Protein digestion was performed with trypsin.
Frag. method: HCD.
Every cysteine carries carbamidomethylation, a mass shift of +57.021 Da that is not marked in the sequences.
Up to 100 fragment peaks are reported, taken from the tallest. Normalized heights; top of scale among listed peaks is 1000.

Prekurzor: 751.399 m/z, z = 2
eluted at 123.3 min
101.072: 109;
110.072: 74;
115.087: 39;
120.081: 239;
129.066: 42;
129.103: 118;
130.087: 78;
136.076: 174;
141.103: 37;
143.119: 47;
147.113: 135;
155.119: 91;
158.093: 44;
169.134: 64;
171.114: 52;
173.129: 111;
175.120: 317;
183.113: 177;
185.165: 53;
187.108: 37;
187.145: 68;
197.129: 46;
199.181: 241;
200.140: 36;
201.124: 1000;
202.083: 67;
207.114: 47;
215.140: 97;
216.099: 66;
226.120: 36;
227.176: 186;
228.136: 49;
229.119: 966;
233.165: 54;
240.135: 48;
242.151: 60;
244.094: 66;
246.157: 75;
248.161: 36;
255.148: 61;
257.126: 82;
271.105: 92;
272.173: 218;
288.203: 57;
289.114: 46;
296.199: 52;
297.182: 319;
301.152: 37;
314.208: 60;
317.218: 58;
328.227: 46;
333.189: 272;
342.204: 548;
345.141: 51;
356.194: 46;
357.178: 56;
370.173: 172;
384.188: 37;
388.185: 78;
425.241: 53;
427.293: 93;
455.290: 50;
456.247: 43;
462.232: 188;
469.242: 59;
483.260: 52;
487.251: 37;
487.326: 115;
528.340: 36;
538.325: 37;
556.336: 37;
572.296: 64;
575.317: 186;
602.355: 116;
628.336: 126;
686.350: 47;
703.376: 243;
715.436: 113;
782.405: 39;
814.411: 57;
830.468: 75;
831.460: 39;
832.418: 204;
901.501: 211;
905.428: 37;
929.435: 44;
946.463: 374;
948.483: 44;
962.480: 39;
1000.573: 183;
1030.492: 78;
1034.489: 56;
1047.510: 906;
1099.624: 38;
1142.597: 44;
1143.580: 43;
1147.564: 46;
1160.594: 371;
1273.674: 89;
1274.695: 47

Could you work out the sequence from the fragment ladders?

Precursor at m/z 751.399 and 2+, hence neutral mass 1500.783 Da.

y series, C-terminal residue first, counted from water plus a proton (19.018):
y1 175.120: +156.102 = R
y2 246.157: +71.037 = A
y3 333.189: +87.032 = S
y4 462.232: +129.043 = E
y5 575.317: +113.085 = L/I
y6 703.376: +128.059 = Q
y7 832.418: +129.042 = E
y8 946.463: +114.045 = N
y9 1047.510: +101.047 = T
y10 1160.594: +113.084 = L/I
y11 1273.674: +113.080 = L/I
Last y ion to whole peptide (MH+): 228.12 = maybe D + L/I, or E + V; order not shown

b series, N-terminal residue first, counted from a proton (1.007):
b2 229.119: +228.112 = maybe D + L/I, or E + V, or M + P; order not shown
b3 342.204: +113.085 = L/I
b4 455.290: +113.086 = L/I
b5 556.336: +101.046 = T

Reading, N- to C-terminus: (228.112 Da)LLTNEQLESAR (unresolved stretches are given as masses). I and L are not distinguished.

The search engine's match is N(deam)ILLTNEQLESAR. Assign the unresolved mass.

228.112 = N(deam)I (calculated 228.111)
Peptide mass: 1500.778 Da (calculated).

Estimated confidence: 99%
Explained peaks:
- 101.072: Imm-Q
- 158.093: y1-NH3
- 175.120: y1
- 187.145: LT-CO internal
- 197.129: LT-H2O internal
- 199.181: IL-CO internal
- 201.124: a2
- 215.140: LT internal
- 216.099: TN internal
- 227.176: IL internal
- 229.119: b2
- 242.151: QL internal
- 244.094: NE internal
- 246.157: y2
- 314.208: a3
- 328.227: LLT internal
- 333.189: y3
- 342.204: b3
- 345.141: TNE internal
- 427.293: a4
- 455.290: b4
- 462.232: y4
- 528.340: a5
- 538.325: b5-H2O
- 556.336: b5
- 575.317: y5
- 628.336: y11-H2O++
- 686.350: y6-NH3
- 703.376: y6
- 814.411: y7-H2O
- 832.418: y7
- 929.435: y8-NH3
- 946.463: y8
- 1030.492: y9-NH3
- 1047.510: y9
- 1160.594: y10
- 1273.674: y11